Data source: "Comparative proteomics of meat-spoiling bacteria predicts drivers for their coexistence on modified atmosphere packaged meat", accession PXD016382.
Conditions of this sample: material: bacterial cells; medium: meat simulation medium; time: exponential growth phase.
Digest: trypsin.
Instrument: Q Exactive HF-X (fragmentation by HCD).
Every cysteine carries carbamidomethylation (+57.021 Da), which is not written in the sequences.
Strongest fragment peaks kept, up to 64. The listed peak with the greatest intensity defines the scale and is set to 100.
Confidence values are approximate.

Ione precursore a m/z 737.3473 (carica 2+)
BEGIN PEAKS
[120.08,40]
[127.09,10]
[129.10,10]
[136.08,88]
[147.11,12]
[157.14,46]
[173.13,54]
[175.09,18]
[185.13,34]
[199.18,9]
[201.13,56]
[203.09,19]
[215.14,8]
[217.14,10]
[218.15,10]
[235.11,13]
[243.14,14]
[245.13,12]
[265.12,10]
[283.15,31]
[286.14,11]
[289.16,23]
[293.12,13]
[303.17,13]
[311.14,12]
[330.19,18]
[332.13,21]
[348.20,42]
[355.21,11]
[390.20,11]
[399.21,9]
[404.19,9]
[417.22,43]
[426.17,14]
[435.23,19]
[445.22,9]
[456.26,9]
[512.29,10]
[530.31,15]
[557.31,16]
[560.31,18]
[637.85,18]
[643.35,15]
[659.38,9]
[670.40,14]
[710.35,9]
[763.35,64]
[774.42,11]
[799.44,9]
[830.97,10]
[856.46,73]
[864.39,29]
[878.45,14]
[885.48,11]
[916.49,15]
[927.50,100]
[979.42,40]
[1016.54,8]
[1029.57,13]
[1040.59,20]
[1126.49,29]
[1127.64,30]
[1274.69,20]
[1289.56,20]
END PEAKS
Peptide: AIYFDTPFDDNR [99%]
PTMs: none | Formula: C67H92N16O22 | Precursor error: +15.5 ppm | Matched intensity: 35% | Bonds covered: 7 of 11 | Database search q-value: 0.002 | Specificity: one end was not made by the enzyme
Peak assignments: 136.08: imm. Y; 763.35: y6; 157.14: a2; 348.20: b3; 120.08: imm. F; 979.42: y8; 185.13: b2; 864.39: y7; 1126.49: y9; 289.16: y2; 1289.56: y10; 330.19: b3-H2O; 426.17: internal YFD; 404.19: y3